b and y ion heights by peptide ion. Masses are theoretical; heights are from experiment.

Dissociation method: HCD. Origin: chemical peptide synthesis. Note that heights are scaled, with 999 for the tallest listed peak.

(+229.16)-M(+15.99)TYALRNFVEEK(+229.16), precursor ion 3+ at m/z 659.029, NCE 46
* 253.163 -> 280 = y2++
* 376.276 -> 999 = y1
* 377.206 -> 70 = b1
* 478.253 -> 110 = b2
* 505.318 -> 689 = y2
* 575.825 -> 200 = y7++
* 634.361 -> 969 = y3
* 641.317 -> 160 = b3
* 667.885 -> 60 = y9++
* 712.354 -> 210 = b4
* 733.429 -> 619 = y4
* 749.417 -> 679 = y10++
* 799.941 -> 110 = y11++
* 880.498 -> 270 = y5
* 994.541 -> 400 = y6
* 1341.719 -> 180 = b9

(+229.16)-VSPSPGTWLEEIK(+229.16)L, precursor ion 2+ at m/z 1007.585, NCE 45
* 329.239 -> 999 = b1
* 416.271 -> 709 = b2
* 489.360 -> 480 = y2
* 513.323 -> 50 = b3
* 600.355 -> 350 = b4
* 602.444 -> 210 = y3
* 731.486 -> 150 = y4
* 754.430 -> 90 = b6
* 855.477 -> 180 = b7
* 860.529 -> 170 = y5
* 973.613 -> 110 = y6
* 1041.557 -> 80 = b8
* 1154.641 -> 40 = b9
* 1159.692 -> 50 = y7
* 1260.740 -> 10 = y8
* 1283.683 -> 50 = b10
* 1412.726 -> 10 = b11
* 1414.814 -> 20 = y10

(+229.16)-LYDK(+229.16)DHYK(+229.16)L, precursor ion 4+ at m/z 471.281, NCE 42
* 132.102 -> 20 = y1
* 343.254 -> 150 = b1
* 395.245 -> 30 = y4++
* 410.901 -> 40 = b6+++
* 489.360 -> 370 = y2
* 489.805 -> 120 = b4++
* 506.318 -> 70 = b2
* 547.318 -> 999 = b5++
* 615.848 -> 80 = b6++
* 621.345 -> 170 = b3
* 652.423 -> 180 = y3

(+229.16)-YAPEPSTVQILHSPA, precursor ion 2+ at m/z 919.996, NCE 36
* 187.108 -> 170 = y2
* 274.140 -> 120 = y3
* 393.234 -> 410 = b1
* 411.199 -> 140 = y4
* 464.271 -> 659 = b2
* 524.283 -> 20 = y5
* 561.323 -> 40 = b3
* 690.366 -> 999 = b4
* 783.430 -> 30 = b12++
* 787.419 -> 20 = b5
* 826.946 -> 50 = b13++
* 874.451 -> 140 = b6
* 875.472 -> 80 = b14++
* 965.541 -> 20 = y9
* 975.498 -> 240 = b7
* 1074.567 -> 230 = b8
* 1202.625 -> 340 = b9
* 1315.710 -> 180 = b10
* 1428.794 -> 160 = b11

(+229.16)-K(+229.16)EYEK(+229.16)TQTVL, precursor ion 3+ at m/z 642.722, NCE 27
* 231.170 -> 250 = y2
* 294.218 -> 250 = b1++
* 358.739 -> 999 = b2++
* 440.271 -> 250 = b3++
* 504.792 -> 624 = b4++
* 683.421 -> 375 = b5++
* 733.945 -> 125 = b6++
* 797.974 -> 375 = b7++
* 848.498 -> 250 = b8++
* 918.582 -> 125 = y6
* 1210.688 -> 125 = y8

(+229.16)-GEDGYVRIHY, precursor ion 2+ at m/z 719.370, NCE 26
* 319.140 -> 80 = y2
* 416.234 -> 60 = b2
* 432.224 -> 30 = y3
* 503.761 -> 140 = b7++
* 531.261 -> 579 = b3
* 560.303 -> 50 = b8++
* 588.325 -> 30 = y4
* 628.833 -> 999 = b9++
* 751.346 -> 60 = b5
* 850.414 -> 50 = b6
* 907.478 -> 669 = y7
* 1006.516 -> 60 = b7
* 1022.505 -> 60 = y8
* 1119.600 -> 30 = b8